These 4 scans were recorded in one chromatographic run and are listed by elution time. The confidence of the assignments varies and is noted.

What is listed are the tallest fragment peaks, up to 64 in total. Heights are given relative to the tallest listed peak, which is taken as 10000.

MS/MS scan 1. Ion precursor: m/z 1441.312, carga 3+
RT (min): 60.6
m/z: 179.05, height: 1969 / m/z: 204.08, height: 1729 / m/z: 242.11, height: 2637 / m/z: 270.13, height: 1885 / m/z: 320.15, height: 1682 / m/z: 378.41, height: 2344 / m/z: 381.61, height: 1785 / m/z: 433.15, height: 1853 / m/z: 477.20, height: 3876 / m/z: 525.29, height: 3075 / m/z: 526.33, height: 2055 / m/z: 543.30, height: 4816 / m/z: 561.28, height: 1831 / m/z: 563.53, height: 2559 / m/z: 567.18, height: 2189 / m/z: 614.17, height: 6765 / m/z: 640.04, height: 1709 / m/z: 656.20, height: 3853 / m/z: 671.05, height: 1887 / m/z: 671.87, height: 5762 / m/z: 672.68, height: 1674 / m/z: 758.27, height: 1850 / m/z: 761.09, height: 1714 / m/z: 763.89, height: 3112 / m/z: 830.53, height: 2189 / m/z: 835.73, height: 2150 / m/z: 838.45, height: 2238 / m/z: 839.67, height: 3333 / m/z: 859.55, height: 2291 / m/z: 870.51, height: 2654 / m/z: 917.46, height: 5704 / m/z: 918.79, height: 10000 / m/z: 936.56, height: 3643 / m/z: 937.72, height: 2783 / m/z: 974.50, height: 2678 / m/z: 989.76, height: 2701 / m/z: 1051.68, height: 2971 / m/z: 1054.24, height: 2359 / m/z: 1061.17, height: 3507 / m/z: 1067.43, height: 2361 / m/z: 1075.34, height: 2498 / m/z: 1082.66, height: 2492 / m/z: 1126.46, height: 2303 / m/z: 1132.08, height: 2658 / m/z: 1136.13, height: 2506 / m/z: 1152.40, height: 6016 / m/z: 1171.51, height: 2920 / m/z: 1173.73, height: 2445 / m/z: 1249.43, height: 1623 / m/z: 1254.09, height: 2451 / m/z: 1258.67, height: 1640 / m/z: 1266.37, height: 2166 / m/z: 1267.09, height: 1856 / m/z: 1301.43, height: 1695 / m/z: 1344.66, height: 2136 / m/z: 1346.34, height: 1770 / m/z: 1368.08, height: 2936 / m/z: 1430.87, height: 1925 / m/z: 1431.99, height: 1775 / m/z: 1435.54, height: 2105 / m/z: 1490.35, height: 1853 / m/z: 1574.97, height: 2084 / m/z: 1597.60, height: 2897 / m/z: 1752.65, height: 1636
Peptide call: SSISSVLKDPDSNPYSLLDN[+0.9840]TESDQTADTDASESHHSTNR
Match confidence: very low
Other contenders: SSISSVLKDPDSNPYSLLDNTESDQ[+0.9840]TADTDASESHHSTNR (very low)
Positional isomers that this scan does not fully resolve.
Assignments, assuming the first:
  614.17 y5
  1152.40 y21++
  917.46 b9
  543.30 b6-H2O
  477.20 y4
  656.20 b7-H2O
  936.56 y17++
  839.67 b16++
  1597.60 y29++
  563.53 y10++
  1136.13 y31+++
  1173.73 b22-H2O++
  1067.43 b20++
  1054.24 y9
  838.45 y7
  1266.37 y23++
  1435.54 precursor-H2O+++
  270.13 b3-H2O
  561.28 b6

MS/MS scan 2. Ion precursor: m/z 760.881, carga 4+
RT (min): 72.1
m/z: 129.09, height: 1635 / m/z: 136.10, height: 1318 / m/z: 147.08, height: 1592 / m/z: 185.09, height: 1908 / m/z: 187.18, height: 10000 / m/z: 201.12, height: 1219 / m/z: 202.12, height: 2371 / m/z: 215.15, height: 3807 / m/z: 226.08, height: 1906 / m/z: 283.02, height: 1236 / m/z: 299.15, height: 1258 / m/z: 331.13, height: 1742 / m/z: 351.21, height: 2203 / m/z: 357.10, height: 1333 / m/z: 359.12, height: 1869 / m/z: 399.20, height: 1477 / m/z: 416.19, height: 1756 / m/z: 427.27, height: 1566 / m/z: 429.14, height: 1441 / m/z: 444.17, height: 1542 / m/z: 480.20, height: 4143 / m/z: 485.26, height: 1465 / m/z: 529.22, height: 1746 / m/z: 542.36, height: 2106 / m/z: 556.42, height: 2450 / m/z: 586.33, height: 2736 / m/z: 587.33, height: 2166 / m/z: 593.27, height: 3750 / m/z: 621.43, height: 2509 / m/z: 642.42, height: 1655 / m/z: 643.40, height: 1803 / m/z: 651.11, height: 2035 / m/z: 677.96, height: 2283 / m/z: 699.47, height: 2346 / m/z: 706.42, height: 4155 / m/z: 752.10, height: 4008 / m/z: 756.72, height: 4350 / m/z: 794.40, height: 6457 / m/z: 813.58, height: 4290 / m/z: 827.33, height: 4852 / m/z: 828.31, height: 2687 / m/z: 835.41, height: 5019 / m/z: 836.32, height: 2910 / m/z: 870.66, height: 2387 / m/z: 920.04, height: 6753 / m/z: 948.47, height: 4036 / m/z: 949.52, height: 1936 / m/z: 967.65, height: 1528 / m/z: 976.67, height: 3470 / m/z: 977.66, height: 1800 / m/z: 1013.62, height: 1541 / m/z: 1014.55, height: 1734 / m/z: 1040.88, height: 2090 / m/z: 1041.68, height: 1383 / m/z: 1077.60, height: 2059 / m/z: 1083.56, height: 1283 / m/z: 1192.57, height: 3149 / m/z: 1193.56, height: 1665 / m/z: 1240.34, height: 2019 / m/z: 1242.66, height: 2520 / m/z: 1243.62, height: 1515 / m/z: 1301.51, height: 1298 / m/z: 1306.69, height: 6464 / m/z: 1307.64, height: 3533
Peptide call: RLEASDGGLDSAELAAELGM[+15.9949]EHQAVVGAVK isolated at M+1
Match confidence: high
Calculated mass: 3038.4979 Da | Matched intensity: 16% | Bonds covered: 9 of 29
Assignments:
  813.58 y16++
  752.10 y22+++
  621.43 y12++
  677.96 y13++
  643.40 y7
  1014.55 b10
  129.09 a1 or y1-H2O
  147.08 y1
  1013.62 y20++
  399.20 b3
  1301.51 b13
  1083.56 b11-H2O
  299.15 y3-H2O

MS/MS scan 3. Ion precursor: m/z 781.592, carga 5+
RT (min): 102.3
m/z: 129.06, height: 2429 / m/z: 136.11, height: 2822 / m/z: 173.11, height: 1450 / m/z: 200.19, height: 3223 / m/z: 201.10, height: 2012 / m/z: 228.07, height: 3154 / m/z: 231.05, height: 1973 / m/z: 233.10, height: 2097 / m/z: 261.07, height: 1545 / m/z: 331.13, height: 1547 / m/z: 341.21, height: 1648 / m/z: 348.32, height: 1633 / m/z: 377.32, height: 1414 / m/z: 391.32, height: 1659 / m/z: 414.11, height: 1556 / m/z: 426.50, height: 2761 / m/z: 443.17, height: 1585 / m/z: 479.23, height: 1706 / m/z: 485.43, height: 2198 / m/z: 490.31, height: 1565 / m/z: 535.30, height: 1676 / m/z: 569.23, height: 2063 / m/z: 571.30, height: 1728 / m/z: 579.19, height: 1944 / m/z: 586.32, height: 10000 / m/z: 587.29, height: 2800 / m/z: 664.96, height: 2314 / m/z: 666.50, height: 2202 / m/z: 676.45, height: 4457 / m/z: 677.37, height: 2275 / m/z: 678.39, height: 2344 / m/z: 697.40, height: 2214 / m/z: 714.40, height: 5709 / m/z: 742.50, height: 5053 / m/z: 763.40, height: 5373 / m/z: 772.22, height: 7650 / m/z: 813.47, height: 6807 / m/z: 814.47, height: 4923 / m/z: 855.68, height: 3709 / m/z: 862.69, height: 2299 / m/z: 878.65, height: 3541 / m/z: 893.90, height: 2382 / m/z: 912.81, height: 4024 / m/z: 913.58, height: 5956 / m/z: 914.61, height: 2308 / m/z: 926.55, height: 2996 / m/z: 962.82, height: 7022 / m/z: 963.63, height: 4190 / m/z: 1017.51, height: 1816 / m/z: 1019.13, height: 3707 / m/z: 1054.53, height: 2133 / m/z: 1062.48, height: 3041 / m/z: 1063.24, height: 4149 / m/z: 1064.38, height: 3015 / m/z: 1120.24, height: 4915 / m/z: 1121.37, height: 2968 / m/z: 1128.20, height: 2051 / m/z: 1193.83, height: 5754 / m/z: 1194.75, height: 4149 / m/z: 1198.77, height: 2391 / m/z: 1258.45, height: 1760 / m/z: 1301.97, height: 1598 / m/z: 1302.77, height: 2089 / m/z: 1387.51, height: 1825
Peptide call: VQQEGQTVM[+15.9949]LGNSEFDSLVDLISYYEKHPLYRK isolated at M+1
Match confidence: high
Calculated mass: 3901.9197 Da | Matched intensity: 35% | Bonds covered: 15 of 32
Assignments:
  962.82 y24+++ or y15++
  813.47 y6
  1193.83 y19++
  742.50 y11++
  1120.24 y18++
  676.45 y5
  855.68 y13++
  1019.13 y16++
  200.19 a2
  228.07 b2
  1062.48 y17++
  136.11 immonium Y
  129.06 y1-H2O
  677.37 y5 iso1
  485.43 b4
  579.19 y4
  1387.51 y23++
  1017.51 b9
  1258.45 y20++
  1301.97 y21++

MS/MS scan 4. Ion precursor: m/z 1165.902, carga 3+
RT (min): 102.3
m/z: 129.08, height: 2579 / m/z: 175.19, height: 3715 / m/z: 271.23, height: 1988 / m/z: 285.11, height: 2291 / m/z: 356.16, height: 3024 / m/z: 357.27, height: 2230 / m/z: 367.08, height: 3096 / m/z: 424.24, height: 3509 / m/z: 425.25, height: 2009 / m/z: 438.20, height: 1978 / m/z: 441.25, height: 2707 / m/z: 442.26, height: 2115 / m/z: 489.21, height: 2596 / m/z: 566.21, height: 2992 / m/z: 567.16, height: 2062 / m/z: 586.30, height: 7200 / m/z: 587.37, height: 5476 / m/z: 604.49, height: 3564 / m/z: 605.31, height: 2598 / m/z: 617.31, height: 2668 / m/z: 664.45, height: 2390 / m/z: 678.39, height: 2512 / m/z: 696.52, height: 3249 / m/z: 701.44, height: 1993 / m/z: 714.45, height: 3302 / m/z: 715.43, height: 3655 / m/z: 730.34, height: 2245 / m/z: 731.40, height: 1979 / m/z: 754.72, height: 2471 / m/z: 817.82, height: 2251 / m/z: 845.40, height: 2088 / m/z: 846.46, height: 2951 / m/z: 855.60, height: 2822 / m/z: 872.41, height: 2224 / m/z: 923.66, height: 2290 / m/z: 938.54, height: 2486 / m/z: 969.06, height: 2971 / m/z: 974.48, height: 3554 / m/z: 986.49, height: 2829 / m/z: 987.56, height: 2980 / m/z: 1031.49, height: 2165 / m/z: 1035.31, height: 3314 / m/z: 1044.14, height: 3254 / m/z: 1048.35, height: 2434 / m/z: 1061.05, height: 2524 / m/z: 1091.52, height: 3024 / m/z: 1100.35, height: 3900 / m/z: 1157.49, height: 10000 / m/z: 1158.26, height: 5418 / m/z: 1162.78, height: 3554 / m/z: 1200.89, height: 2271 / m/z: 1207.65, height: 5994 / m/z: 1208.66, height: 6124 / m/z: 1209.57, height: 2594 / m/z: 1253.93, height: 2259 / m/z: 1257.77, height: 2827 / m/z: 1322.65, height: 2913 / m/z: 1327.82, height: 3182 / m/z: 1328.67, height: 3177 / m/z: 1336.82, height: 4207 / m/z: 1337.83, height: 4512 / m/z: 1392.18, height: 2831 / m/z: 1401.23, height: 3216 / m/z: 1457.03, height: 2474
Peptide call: AGGLGLNLQSADTVIIFDSDWNPHQ[+0.9840]DLQAQDR
Match confidence: moderate
Other contenders: AGGLGLNLQSADTVIIFDSDWN[+0.9840]PHQDLQAQDR (very low); AGGLGLNLQSADTVIIFDSDWNPHQDLQ[+0.9840]AQDR (very low)
Positional isomers that this scan does not fully resolve.
Assignments, assuming the first:
  1208.66 y10
  1336.82 y23++
  1100.35 y18++
  175.19 y1
  974.48 y8
  696.52 b8
  356.16 b5
  1322.65 y11
  1257.77 y21++
  617.31 y5
  489.21 y4
  1209.57 y10 iso1
  129.08 b2
  678.39 b8-H2O
  730.34 y6
  845.40 y7
  271.23 a4

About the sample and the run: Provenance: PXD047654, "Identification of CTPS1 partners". Sample: Homo sapiens. Sample details: strain: HEK293T; material: cells; extract: GFP-Trap immunoprecipitate, on-bead tryptic digest. Protease for the digest: trypsin. Instrument: Orbitrap Fusion; fragmentation: HCD. Fragment masses are of low resolution, good to about 0.5 m/z.